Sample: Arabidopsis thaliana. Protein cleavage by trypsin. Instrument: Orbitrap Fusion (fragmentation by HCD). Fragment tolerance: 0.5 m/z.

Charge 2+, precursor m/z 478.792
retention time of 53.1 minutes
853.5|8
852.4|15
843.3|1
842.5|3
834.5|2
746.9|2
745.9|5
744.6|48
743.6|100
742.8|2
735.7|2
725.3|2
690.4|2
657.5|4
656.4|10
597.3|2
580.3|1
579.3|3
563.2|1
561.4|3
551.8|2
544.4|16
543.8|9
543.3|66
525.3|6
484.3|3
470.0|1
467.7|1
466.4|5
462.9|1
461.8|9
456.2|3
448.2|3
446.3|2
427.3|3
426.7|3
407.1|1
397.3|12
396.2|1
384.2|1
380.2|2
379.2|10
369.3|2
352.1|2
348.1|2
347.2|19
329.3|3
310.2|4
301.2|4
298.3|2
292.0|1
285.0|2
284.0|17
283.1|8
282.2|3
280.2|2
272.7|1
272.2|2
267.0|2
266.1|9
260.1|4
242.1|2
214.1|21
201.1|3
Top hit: NVSLPVSLK [very high]
Modifications: none; Chemical formula: C43H77N11O13; Calculated mass: 955.5702 Da; Intensity explained: 66%; Observed mass: 955.569 Da; Specificity: one end was not made by the enzyme
Ion assignments:
853.5|8 [unknown]
852.4|15 [unknown]
843.3|1 [unknown]
842.5|3 [y8]
834.5|2 [unknown]
746.9|2 [unknown]
745.9|5 [unknown]
744.6|48 [y7+i]
743.6|100 [y7]
742.8|2 [unknown]
735.7|2 [unknown]
725.3|2 [unknown]
690.4|2 [unknown]
657.5|4 [y6+i]
656.4|10 [y6]
597.3|2 [unknown]
580.3|1 [unknown]
579.3|3 [unknown]
563.2|1 [unknown]
561.4|3 [unknown]
551.8|2 [unknown]
544.4|16 [unknown]
543.8|9 [unknown]
543.3|66 [y5]
525.3|6 [y5-H2O]
484.3|3 [unknown]
470.0|1 [unknown]
467.7|1 [unknown]
466.4|5 [unknown]
462.9|1 [unknown]
461.8|9 [unknown]
456.2|3 [unknown]
448.2|3 [unknown]
446.3|2 [unknown]
427.3|3 [unknown]
426.7|3 [unknown]
407.1|1 [unknown]
397.3|12 [b4-NH3]
396.2|1 [unknown]
384.2|1 [unknown]
380.2|2 [unknown]
379.2|10 [unknown]
369.3|2 [unknown]
352.1|2 [unknown]
348.1|2 [unknown]
347.2|19 [y3]
329.3|3 [y3-H2O]
310.2|4 [unknown]
301.2|4 [b3]
298.3|2 [unknown]
292.0|1 [unknown]
285.0|2 [unknown]
284.0|17 [b3-NH3]
283.1|8 [b3-H2O]
282.2|3 [unknown]
280.2|2 [unknown]
272.7|1 [unknown]
272.2|2 [y5^2]
267.0|2 [unknown]
266.1|9 [unknown]
260.1|4 [y2]
242.1|2 [unknown]
214.1|21 [b2]
201.1|3 [unknown]